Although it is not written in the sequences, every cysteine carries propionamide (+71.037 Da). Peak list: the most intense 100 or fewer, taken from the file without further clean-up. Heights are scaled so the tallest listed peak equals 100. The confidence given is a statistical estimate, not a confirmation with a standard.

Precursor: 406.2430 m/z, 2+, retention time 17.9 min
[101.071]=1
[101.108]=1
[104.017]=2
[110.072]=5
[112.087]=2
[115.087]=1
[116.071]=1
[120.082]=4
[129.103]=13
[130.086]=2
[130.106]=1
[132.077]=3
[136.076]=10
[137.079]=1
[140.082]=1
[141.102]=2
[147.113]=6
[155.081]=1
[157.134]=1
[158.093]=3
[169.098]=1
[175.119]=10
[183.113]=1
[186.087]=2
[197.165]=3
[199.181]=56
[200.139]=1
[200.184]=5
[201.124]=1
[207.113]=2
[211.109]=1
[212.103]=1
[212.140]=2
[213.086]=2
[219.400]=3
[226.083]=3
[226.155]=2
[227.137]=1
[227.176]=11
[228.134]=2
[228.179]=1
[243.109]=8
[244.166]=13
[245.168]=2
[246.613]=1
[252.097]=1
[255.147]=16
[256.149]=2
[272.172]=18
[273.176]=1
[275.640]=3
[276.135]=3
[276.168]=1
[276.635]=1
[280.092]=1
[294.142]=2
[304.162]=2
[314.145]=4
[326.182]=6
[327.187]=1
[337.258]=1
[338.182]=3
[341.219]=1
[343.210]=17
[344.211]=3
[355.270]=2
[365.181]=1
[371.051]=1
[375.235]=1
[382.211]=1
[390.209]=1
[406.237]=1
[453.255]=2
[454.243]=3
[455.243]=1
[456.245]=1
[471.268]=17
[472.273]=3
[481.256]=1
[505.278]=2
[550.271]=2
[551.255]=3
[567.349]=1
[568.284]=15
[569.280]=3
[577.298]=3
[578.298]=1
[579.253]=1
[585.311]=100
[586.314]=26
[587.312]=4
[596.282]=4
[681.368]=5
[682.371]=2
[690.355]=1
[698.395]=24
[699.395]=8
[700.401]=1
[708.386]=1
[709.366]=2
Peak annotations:
175.119 y1 +R
272.172 y2 +P
343.210 y3 +A
471.268 y4 +Q
585.311 y5 +N
698.395 y6 +L
227.176 b2 +LL
341.219 b3 +N
158.093 y1-NH3
255.147 y2-NH3
326.182 y3-NH3
453.255 y4-H2O
454.243 y4-NH3
568.284 y5-NH3
681.368 y6-NH3
199.181 a2
141.102 internal-AP-CO
169.098 internal-AP
200.139 internal-LN-CO
228.134 internal-LN
243.109 internal-NQ
314.145 internal-NQA
101.071 imm Q
112.087 imm R-NH3
200.184 a2 isotope
228.179 b2 isotope
256.149 y2-NH3 isotope
273.176 y2 isotope
327.187 y3-NH3 isotope
344.211 y3 isotope
455.243 y4-NH3 isotope
472.273 y4 isotope
586.314 y5 isotope
587.312 y5 2nd isotope
682.371 y6-NH3 isotope
699.395 y6 isotope
700.401 y6 2nd isotope
Possible identities: {"LLNQAPR": 0.99}
Formula: C35H62N12O10
Calculated mass: 810.4712 Da
Precursor error: +0.3 ppm
Measured neutral mass: 810.471 Da
Stretches of unproven order: none

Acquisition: Enzymatic digestion was performed using trypsin. Spectra from Q Exactive.